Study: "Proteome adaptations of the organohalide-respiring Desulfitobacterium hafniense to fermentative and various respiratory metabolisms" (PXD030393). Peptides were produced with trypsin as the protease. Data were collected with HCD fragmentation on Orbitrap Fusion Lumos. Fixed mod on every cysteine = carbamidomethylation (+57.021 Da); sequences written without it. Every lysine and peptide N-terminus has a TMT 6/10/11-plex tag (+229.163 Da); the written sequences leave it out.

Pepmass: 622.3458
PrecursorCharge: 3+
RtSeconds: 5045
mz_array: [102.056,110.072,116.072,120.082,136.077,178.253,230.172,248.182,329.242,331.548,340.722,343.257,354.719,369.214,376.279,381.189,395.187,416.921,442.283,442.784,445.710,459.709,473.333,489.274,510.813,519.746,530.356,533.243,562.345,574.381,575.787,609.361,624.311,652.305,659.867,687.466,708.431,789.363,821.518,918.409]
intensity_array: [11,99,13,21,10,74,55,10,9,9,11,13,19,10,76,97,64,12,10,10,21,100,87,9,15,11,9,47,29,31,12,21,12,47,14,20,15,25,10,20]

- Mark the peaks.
  y1 at 376.28; y2 at 473.33; y3 at 574.38; y4 at 687.47; b1 at 329.24; b2 at 489.27; b3 at 652.31; b4 at 789.36; b4 2+ at 395.19; b5 at 918.41; b5 2+ at 459.71; b6 2+ at 533.24; a3 at 624.31; imm(E) at 102.06; imm(H) at 110.07; imm(F) at 120.08; tag ion at 230.17

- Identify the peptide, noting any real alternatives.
  #1 VCM(+31.99)HEFIITPK: probable, 90%

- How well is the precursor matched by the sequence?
  The calculated m/z is 622.3404, so the error is +8.7 ppm.